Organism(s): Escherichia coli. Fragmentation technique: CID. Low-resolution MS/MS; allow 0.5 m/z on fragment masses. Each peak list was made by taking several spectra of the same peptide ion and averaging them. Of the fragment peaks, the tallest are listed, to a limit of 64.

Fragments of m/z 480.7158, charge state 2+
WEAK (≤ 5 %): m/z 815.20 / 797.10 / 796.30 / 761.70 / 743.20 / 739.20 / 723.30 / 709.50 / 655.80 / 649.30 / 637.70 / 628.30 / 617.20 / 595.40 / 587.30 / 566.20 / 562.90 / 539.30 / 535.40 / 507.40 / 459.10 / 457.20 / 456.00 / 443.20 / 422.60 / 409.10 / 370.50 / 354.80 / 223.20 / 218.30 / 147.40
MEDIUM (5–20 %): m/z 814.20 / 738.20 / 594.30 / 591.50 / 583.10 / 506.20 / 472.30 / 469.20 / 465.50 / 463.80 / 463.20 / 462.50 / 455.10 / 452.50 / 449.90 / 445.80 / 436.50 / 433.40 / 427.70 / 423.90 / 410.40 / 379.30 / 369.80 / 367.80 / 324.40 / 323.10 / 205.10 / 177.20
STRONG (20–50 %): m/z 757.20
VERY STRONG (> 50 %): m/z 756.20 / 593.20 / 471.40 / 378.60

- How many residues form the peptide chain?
  Residue count: 8.

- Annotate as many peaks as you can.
  506.20  y4
593.20  y5 +S
756.20  y6 +Y
378.60  y6^2
205.10  b2 +GF
455.10  b4 +YS
583.10  b5 +Q
743.20  b6 +C(+57.02)
814.20  b7 +A
738.20  y6-H2O
566.20  b5-NH3
796.30  b7-H2O
177.20  a2
471.40  prec-H2O^2
456.00  b4 M+1
507.40  y4 M+1
594.30  y5 M+1
757.20  y6 M+1
815.20  b7 M+1

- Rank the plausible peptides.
  1. GFYSQC(+57.02)AK (very high)

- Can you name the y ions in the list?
  y4, y5 and y6.